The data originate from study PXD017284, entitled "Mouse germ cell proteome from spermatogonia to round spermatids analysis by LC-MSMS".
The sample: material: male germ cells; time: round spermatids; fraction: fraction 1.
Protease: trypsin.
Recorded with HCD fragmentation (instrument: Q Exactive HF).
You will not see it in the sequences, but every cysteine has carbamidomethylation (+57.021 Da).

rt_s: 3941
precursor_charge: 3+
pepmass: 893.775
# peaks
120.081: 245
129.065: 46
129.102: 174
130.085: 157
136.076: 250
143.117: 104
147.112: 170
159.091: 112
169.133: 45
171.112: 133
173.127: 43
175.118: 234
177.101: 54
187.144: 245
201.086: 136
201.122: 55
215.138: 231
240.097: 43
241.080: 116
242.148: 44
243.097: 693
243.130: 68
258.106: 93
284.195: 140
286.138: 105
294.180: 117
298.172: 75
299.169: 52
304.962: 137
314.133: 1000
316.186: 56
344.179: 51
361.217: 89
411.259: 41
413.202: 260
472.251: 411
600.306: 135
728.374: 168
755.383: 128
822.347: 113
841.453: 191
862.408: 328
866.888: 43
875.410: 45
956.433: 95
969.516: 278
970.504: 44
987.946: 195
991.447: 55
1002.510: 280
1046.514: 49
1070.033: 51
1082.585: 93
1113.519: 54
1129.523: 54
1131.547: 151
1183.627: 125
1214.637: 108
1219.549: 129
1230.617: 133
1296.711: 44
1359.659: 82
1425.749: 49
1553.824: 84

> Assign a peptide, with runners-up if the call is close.
[+42.0106]-AEAVQPSGESQGAELTIQIQQPAER (99%)

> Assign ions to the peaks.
{"GA internal": 129.065, "AV-CO internal": 143.117, "AV internal": 171.112, "y1+": 175.118, "LT-CO internal": 187.144, "EA internal": 201.086, "LT internal": 215.138, "GAE-H2O internal": 240.097, "IQ internal": 242.148, "b2+": 243.097, "GAE internal": 258.106, "a3+": 286.138, "AVQ internal": 299.169, "b3+": 314.133, "ELT internal": 344.179, "b4+": 413.202, "y4+": 472.251, "y5+": 600.306, "y6+": 728.374, "y7+": 841.453, "y8+": 969.516, "y20++": 1070.033, "y9+": 1082.585, "y10+": 1183.627, "y11+": 1296.711, "y12+": 1425.749, "y14+": 1553.824}

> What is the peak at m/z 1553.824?
m/z 1553.824 is y14+: the last 14 residues (GAELTIQIQQPAER), charge 1+.

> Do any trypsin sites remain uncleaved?
Count: 0.

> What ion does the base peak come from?
The ion b3+ accounts for m/z 314.133: the first 3 residues (AEA), charge 1+.